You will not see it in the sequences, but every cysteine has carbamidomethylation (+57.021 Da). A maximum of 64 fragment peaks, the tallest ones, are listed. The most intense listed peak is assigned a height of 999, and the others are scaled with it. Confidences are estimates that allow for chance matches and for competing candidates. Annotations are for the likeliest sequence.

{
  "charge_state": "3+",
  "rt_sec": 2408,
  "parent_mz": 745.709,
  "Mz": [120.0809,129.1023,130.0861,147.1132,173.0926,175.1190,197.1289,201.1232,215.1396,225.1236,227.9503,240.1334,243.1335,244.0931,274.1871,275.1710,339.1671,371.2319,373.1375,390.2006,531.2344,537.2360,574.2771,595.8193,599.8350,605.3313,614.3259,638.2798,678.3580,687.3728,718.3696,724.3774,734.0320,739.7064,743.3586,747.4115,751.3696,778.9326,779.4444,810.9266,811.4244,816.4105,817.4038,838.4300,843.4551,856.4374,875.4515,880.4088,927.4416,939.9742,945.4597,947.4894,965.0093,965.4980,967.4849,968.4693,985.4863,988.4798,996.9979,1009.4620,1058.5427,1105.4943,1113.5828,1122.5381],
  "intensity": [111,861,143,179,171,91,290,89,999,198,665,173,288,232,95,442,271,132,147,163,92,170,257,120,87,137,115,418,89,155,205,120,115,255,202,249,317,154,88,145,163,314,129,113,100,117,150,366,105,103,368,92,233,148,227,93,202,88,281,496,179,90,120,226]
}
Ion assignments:
| m/z | ion |
|---|---|
| 129.1023 | y1-H2O |
| 130.0861 | y1-NH3 |
| 147.1132 | y1 |
| 201.1232 | y2-NH3 |
| 215.1396 | a2 |
| 225.1236 | b2-H2O |
| 243.1335 | b2 |
| 244.0931 | NE internal |
| 275.1710 | y3 |
| 339.1671 | b3-H2O |
| 371.2319 | EKL internal |
| 373.1375 | NEE internal |
| 390.2006 | y4 |
| 537.2360 | y5 |
| 638.2798 | y6 |
| 678.3580 | b11^2+ |
| 687.3728 | y7-CH4SO |
| 724.3774 | prec-CH4SO^3+ |
| 739.7064 | prec-H2O^3+ |
| 743.3586 | b6 |
| 751.3696 | y7 |
| 778.9326 | y14-CH4SO^2+ |
| 810.9266 | y14^2+ |
| 811.4244 | y14^2+ isotope |
| 816.4105 | y8-CH4SO |
| 838.4300 | b7-H2O |
| 843.4551 | y15-CH4SO^2+ |
| 856.4374 | b7 |
| 875.4515 | y15^2+ |
| 880.4088 | y8 |
| 939.9742 | y16^2+ |
| 945.4597 | y9-CH4SO |
| 967.4849 | b8-H2O |
| 968.4693 | b8-NH3 |
| 985.4863 | b8 |
| 988.4798 | y17-NH3^2+ |
| 996.9979 | y17^2+ |
| 1009.4620 | y9 |
| 1058.5427 | y10-CH4SO |
| 1113.5828 | b9 |
| 1122.5381 | y10 |
What it could be:
* ELNEEKLEKLEEITM[Oxidation]DGAK | 50%
* ELNEEKLEKLEELTM[Oxidation]DGAK | 50%

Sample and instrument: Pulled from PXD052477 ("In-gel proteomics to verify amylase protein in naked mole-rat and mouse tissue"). Organisms in this study: Mus musculus and Heterocephalus glaber. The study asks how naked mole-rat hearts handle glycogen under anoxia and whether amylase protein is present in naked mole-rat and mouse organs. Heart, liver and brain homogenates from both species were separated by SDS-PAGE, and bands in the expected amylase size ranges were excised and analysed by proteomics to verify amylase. Experimental condition: extract: in-gel tryptic digest. Digestion: trypsin. Note that the data were acquired on Orbitrap Exploris 480 with HCD fragmentation.